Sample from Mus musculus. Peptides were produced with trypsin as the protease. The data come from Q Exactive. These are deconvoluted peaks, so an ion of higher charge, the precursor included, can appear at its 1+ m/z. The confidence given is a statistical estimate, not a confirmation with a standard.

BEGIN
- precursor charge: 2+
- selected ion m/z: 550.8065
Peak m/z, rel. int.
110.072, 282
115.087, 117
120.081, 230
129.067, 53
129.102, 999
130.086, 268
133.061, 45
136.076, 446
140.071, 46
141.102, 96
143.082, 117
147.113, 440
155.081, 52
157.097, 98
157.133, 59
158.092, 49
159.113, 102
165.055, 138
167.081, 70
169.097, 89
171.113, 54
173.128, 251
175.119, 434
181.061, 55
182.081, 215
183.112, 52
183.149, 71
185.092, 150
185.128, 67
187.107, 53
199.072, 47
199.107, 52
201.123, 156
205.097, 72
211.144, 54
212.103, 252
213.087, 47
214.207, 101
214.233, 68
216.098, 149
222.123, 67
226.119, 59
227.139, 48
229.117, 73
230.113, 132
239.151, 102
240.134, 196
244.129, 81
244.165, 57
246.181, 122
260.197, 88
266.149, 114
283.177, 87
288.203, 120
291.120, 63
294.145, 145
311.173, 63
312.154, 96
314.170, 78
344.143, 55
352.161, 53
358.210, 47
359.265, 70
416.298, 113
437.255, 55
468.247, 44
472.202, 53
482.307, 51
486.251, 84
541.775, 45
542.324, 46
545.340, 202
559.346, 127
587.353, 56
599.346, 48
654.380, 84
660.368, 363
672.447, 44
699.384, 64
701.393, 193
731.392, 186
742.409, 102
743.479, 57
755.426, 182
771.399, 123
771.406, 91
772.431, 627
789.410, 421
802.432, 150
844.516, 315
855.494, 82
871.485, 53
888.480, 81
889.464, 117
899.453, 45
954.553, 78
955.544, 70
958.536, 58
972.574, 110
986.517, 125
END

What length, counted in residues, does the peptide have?
Residues: 11.

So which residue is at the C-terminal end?
Arginine (R).

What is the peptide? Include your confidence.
{"AASVANAELVR": "99%"}

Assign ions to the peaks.
115.087 [a2], 143.082 [b2], 158.092 [y1-NH3], 175.119 [y1], 212.103 [b3-H2O], 230.113 [b3], 311.173 [b4-H2O], 587.353 [y5], 701.393 [y6], 772.431 [y7], 958.536 [y9]

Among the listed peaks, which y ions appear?
y1, y5, y6, y7 and y9.

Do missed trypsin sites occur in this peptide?
There are none.

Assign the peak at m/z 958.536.
m/z 958.536 is identified as y9, representing the last 9 residues (SVANAELVR), charge 1+.

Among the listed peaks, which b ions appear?
b2 and b3.